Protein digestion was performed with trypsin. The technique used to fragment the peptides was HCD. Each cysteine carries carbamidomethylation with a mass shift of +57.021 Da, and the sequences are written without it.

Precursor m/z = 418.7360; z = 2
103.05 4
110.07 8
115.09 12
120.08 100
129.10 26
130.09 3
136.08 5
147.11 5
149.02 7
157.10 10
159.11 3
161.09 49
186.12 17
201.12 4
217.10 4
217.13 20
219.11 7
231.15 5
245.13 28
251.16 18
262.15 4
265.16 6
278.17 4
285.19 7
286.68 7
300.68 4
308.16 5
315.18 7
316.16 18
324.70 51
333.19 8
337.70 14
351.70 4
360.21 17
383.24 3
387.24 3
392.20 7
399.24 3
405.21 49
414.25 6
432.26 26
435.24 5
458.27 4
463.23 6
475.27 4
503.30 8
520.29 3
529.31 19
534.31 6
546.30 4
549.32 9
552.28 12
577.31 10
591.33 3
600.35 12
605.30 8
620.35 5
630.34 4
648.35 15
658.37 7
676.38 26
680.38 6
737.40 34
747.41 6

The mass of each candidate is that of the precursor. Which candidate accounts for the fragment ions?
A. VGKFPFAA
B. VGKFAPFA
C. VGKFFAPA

Candidate A, VGKFPFAA.

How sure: secure, 99%
Fragment annotation:
120.08,imm F
161.09,y2
405.21,y4
737.40,y7
245.13,int. FP
676.38,b6
129.10,a2
432.26,b4
217.13,int. FP-CO
529.31,b5
316.16,int. PFA
186.12,int. GK
552.28,y5
157.10,b2
333.19,int. GKF
219.11,int. FA
392.20,int. FPF
658.37,b6-H2O
285.19,b3
747.41,b7
463.23,int. FPFA
414.25,b4-H2O
265.16,b5^2+
680.38,y6
308.16,y3
520.29,int. KFPF